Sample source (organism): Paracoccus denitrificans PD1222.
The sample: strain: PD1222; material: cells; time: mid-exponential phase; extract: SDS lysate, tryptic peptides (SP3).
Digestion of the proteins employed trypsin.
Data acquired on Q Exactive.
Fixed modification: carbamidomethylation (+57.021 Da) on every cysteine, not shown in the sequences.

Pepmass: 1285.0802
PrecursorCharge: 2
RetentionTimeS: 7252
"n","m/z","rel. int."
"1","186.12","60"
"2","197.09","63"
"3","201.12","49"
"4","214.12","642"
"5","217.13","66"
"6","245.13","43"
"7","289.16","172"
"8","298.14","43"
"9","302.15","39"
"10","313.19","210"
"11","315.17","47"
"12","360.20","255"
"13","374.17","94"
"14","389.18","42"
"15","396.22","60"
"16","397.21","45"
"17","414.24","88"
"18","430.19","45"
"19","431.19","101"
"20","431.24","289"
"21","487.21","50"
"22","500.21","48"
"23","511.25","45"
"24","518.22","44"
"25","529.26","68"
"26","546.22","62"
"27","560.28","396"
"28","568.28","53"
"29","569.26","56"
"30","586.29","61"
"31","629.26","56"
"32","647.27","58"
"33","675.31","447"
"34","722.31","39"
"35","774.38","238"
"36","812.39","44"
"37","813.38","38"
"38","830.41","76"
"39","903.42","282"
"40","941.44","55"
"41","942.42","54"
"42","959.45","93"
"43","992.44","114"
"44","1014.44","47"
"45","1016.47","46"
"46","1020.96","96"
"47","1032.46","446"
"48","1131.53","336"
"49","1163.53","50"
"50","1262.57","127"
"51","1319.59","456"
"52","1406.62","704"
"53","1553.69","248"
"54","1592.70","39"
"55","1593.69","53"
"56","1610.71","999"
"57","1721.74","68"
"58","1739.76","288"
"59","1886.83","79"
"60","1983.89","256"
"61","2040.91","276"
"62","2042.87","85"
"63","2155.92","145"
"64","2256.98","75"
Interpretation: VNVTDGPFEGFSGMVEEVDEAANR
Chance of being right: 0.99
Mods: none | Formula: C109H165N29O41S | Precursor mass error: +0.8 ppm | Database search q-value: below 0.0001 | Source protein: Transcription termination/antitermination protein NusG (nusG, A1B010) | Species: Paracoccus denitrificans | Precursor neutral mass: 2568.146 Da
Peaks accounted for:
289.16  y2
360.20  y3
431.24  y4
560.28  y5
675.31  y6
774.38  y7
903.42  y8
1032.46  y9
1131.53  y10
1262.57  y11
1319.59  y12
1406.62  y13
1553.69  y14
1610.71  y15
1739.76  y16
1886.83  y17
1983.89  y18
992.44  y18^2+
2040.91  y19
1020.96  y19^2+
2155.92  y20
2256.98  y21
214.12  b2
313.19  b3
414.24  b4
529.26  b5
586.29  b6
830.41  b8
959.45  b9
1016.47  b10
1163.53  b11
1014.44  y9-H2O
1592.70  y15-H2O
1593.69  y15-NH3
1721.74  y16-H2O
197.09  b2-NH3
396.22  b4-H2O
397.21  b4-NH3
511.25  b5-H2O
568.28  b6-H2O
569.26  b6-NH3
812.39  b8-H2O
813.38  b8-NH3
941.44  b9-H2O
942.42  b9-NH3
186.12  a2
201.12  int. VT
217.13  int. PF-CO
245.13  int. PF
302.15  int. GPF
315.17  int. NVT
374.17  int. PFE
430.19  int. NVTD
431.19  int. GPFE